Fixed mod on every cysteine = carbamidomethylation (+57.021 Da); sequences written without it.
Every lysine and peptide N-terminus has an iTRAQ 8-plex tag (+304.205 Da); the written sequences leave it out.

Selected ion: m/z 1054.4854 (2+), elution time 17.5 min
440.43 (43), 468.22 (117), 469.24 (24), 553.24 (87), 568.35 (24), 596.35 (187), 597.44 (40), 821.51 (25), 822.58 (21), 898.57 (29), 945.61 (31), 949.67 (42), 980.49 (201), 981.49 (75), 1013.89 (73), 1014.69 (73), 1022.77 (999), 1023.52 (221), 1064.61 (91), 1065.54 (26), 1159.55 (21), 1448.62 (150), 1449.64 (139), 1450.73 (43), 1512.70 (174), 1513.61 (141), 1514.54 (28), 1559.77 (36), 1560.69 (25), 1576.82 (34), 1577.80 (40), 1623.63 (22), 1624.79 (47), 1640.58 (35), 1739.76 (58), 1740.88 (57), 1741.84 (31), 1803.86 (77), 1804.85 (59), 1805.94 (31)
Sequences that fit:
1) YQPQQDM[Oxidation]SQEGYGTR, 90%
Formula: C81[13C]7H134N25[15N]O32S | Share of listed intensity explained: 29% | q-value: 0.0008 | Residues the ladder does not order: P3-Q4, M7-E10, G11-R15
Assigned peaks:
468.22: b1
469.24: b1 M+1
553.24: y5
568.35: a2
596.35: b2
597.44: b2 M+1
821.51: b4
949.67: b5
1064.61: b6
1065.54: b6 M+1
1159.55: y10
1512.70: y13
1513.61: y13 M+1
1623.63: y14-NH3
1640.58: y14

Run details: The sample was sourced from Rattus rattus. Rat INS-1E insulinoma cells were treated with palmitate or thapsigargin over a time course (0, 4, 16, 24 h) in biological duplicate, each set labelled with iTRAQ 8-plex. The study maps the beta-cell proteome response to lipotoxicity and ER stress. The sample: material: INS-1E insulinoma cells; strain: INS-1E. Proteins were subjected to digestion with trypsin. The instrument was LTQ Orbitrap Velos, and the fragmentation method was CID. Fragment tolerance: 0.5 m/z.